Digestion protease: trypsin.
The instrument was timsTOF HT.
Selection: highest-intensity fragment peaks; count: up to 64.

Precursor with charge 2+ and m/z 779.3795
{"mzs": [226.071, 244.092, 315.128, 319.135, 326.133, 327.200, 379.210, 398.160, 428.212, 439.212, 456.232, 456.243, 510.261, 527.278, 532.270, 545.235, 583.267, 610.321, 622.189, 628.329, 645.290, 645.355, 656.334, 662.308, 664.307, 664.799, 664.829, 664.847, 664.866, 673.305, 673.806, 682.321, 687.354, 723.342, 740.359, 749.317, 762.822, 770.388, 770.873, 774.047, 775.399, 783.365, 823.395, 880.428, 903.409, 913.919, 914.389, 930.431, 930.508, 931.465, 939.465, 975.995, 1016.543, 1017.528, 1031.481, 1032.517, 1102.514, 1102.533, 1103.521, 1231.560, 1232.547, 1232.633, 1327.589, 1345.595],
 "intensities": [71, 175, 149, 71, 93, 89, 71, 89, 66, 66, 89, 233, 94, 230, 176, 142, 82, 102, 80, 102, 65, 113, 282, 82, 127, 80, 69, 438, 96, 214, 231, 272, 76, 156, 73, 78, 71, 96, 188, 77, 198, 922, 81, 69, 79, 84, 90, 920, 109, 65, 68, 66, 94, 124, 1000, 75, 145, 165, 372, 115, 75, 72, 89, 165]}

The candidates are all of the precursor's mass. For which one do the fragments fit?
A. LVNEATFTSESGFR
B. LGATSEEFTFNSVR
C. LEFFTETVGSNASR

LVNEATFTSESGFR, option A. Matches (b and y ions) = 14 for A, 0 for B and 0 for C.

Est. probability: 0.99
Fragment annotation: 244.092 internal NE | 315.128 internal NEA | 327.200 b3 | 379.210 y3 | 439.212 b4-NH3 | 456.243 b4 | 510.261 b5-NH3 | 527.278 b5 | 610.321 b6-H2O | 628.329 b6 | 664.307 y6-H2O | 664.799 y12-NH3²⁺ | 673.305 y12²⁺ | 673.806 y12²⁺ 13C | 682.321 y6 | 770.388 prec-H2O²⁺ | 770.873 prec-NH3²⁺ | 775.399 b7 | 783.365 y7 | 930.431 y8 | 1031.481 y9 | 1102.514 y10 | 1231.560 y11 | 1327.589 y12-H2O | 1345.595 y12
Probable co-eluting peptide: DDPSQSANVLGEAQK/2 at m/z 779.87, with 532.270 y5 | 645.355 y6 | 914.389 b9 | 1016.543 y10